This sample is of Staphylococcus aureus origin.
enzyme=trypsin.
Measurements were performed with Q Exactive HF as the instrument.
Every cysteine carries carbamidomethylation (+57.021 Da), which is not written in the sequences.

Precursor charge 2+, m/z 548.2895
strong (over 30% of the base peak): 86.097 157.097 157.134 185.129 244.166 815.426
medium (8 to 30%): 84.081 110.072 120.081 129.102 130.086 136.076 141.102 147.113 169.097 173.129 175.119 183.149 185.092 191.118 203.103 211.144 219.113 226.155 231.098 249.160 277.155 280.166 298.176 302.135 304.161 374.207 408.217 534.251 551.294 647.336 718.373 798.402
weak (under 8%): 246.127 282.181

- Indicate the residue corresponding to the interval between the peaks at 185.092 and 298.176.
  The interval measures 113.084 and matches leucine or isoleucine (L/I), residue mass 113.084.

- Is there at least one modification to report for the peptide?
  No, none.

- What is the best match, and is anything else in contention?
  SPLYIYDPK
Reliability: 99%

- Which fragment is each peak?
  244.17 [y2]; 86.10 [immonium L/I]; 157.10 [a2]; 129.10 [y1-H2O]; 185.09 [b2]; 147.11 [y1]; 136.08 [immonium Y]; 298.18 [b3]; 84.08 [immonium K-NH3]; 226.16 [y2-H2O]; 130.09 [y1-NH3]; 374.21 [internal PLY]; 798.40 [y6]; 280.17 [b3-H2O]

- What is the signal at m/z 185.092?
  For m/z 185.092, the assignment is b2: the first 2 residues (SP), charge 1+.

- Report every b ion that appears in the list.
  b2 and b3.

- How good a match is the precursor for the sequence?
  The deviation from the calculated m/z of 548.2897 is -0.3 ppm.